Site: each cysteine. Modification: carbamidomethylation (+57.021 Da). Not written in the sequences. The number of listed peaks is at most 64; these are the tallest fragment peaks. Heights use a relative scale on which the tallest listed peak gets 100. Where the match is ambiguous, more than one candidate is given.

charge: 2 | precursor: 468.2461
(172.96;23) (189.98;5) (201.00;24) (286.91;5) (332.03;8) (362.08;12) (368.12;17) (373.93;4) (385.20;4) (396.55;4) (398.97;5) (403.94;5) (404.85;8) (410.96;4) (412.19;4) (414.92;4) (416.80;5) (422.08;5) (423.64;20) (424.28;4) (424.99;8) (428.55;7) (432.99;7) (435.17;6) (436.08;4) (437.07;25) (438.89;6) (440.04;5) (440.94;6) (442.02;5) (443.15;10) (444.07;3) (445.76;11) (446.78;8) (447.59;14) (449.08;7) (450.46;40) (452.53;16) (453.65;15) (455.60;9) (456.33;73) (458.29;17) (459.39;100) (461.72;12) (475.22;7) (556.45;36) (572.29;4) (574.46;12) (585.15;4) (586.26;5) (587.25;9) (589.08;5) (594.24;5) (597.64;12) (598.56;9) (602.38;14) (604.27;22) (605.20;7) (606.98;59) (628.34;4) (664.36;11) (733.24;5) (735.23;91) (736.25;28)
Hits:
1) SLMELGSAK, secure
PTMs: none; Formula: C39H70N10O14S; Theoretical neutral mass: 934.4794 Da; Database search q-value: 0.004
Fragment ions: 172.96: a2, 201.00: b2, 332.03: b3, 362.08: y4, 368.12: y7++, 443.15: b4-H2O, 444.07: b4-H2O 13C, 459.39: precursor-H2O++, 475.22: y5, 586.26: y6-H2O, 587.25: y6-NH3, 604.27: y6, 605.20: y6 13C, 735.23: y7, 736.25: y7 13C

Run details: Species of origin: Vibrio cholerae. Conditions of this sample: strain: N16961 (El Tor O1); material: culture supernatant; genotype: rssP::kan (rhombosortase VC1981 insertion mutant); medium: LB broth; fraction: gel segment 10. The proteins were cleaved with trypsin. Instrument: LTQ Orbitrap Velos. Expect fragment mass errors of up to 0.5 m/z.